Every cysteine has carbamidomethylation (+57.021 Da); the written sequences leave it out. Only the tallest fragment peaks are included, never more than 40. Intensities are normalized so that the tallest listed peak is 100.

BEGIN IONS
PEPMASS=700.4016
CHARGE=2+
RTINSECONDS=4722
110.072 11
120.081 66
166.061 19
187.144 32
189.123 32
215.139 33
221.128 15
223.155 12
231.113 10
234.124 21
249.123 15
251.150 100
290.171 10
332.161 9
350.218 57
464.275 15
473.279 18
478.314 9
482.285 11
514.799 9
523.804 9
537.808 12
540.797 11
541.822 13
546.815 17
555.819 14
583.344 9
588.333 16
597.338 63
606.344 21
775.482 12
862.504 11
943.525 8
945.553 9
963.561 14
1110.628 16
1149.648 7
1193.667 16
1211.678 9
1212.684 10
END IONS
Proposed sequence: LHVKPSISTFTLG - 0.99
Mods: none; Elemental formula: C65H106N16O18; Calculated mass: 1398.7871 Da; Precursor error: +1.1 ppm; Share of listed intensity explained: 80%; Cleavages seen: 7 of 12; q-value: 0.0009; Protein match: Vitellogenin (NEMVEDRAFT_v1g205229, A7S177); Protein positions: 956-968; Residues the ladder does not order: L1-H2, P5-I7, S8-T9, L12-G13
Explained peaks:
| m/z | ion |
|---|---|
| 110.072 | imm. H |
| 120.081 | imm. F |
| 187.144 | TL-CO internal |
| 189.123 | y2 |
| 215.139 | TL internal |
| 221.128 | TF-CO internal |
| 223.155 | a2 |
| 231.113 | TF-H2O internal |
| 249.123 | TF internal |
| 251.150 | b2 |
| 290.171 | y3 |
| 350.218 | b3 |
| 473.279 | b9-H2O(2+) |
| 478.314 | b4 |
| 482.285 | b9(2+) |
| 546.815 | b10-H2O(2+) |
| 555.819 | b10(2+) |
| 597.338 | b11-H2O(2+) |
| 606.344 | b11(2+) |
| 775.482 | b7 |
| 945.553 | b9-H2O |
| 963.561 | b9 |
| 1110.628 | b10 |
| 1149.648 | y11 |
| 1193.667 | b11-H2O |
| 1211.678 | b11 |
| 1212.684 | b11 iso1 |

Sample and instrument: Taxon: Nematostella vectensis. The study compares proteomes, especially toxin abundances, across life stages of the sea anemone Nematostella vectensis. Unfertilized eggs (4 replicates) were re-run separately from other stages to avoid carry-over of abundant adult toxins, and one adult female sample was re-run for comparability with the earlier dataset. Digestion was done with trypsin. Spectra from Q Exactive, fragmentation method HCD.